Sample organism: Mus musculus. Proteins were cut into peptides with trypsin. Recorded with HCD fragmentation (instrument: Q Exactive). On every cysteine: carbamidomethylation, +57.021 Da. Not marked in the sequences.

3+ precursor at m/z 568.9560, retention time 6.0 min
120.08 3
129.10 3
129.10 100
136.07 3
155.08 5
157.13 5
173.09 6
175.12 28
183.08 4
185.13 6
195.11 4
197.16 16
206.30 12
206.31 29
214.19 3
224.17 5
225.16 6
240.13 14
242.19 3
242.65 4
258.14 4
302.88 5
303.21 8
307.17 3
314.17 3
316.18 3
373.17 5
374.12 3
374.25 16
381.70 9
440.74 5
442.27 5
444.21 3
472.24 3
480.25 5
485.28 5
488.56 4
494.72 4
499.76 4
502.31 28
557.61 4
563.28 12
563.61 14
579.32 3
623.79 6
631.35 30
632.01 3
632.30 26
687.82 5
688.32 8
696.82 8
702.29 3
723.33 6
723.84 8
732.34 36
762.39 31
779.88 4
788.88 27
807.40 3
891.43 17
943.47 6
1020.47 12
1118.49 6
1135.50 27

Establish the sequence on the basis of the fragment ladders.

The 3+ precursor at m/z 568.9560 corresponds to a neutral mass of 1703.846 Da.

From the C-terminus, the y series, with water plus one proton (19.018) as its origin:
y1 175.12: +156.10 = R
y2 303.21: +128.09 = K
y3 374.25: +71.04 = A
y4 502.31: +128.06 = Q
y5 631.35: +129.04 = E
y6 762.39: +131.04 = M
y7 891.43: +129.04 = E
y8 1020.47: +129.04 = E
y9 1135.50: +115.03 = D
The whole peptide (MH+) lies 569.35 above the last y ion, matching a stretch of undetermined residues

b ladder from the N-terminus, baseline proton = 1.007:
b2 242.19: +241.18 = a gap consistent with K + L/I
b4 442.27: +200.08 = a gap consistent with A + E
b(n) 943.47: +501.20 = a stretch of undetermined residues

Between the cleavages of b 442.27 and y 1135.50, by the precursor mass: 128.09 = K

These singly charged ions give only part of the sequence: (241.18 Da)(200.08 Da)KDEEMEQAKR.

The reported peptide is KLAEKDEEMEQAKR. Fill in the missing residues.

241.18: KL, 241.179 by calculation
200.08: AE, 200.080 by calculation
Total: 1703.851 Da calculated, 1703.846 Da from the precursor.

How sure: 99%
Assignments: 157.13 LA-CO internal | 175.12 y1 | 185.13 LA internal | 214.19 a2 | 224.17 b2-H2O | 225.16 b2-NH3 | 240.13 EK-H2O internal | 242.19 b2 | 258.14 EK internal | 303.21 y2 | 307.17 y5-H2O++ | 314.17 LAE internal | 316.18 y5++ | 373.17 EKD internal | 374.12 DEE internal | 374.25 y3 | 381.70 y6++ | 442.27 b4 | 444.21 AEKD internal | 472.24 b8++ | 485.28 y4-NH3 | 488.56 y12+++ | 502.31 y4 | 563.28 precursor-NH3+++ | 563.61 precursor-NH3+++ isotope | 623.79 y10-NH3++ | 631.35 y5 | 632.30 y10++ | 687.82 y11-H2O++ | 688.32 y11-H2O++ isotope | 696.82 y11++ | 723.33 y12-H2O++ | 723.84 y12-H2O++ isotope | 732.34 y12++ | 762.39 y6 | 779.88 y13-H2O++ | 788.88 y13++ | 891.43 y7 | 943.47 b8 | 1020.47 y8 | 1135.50 y9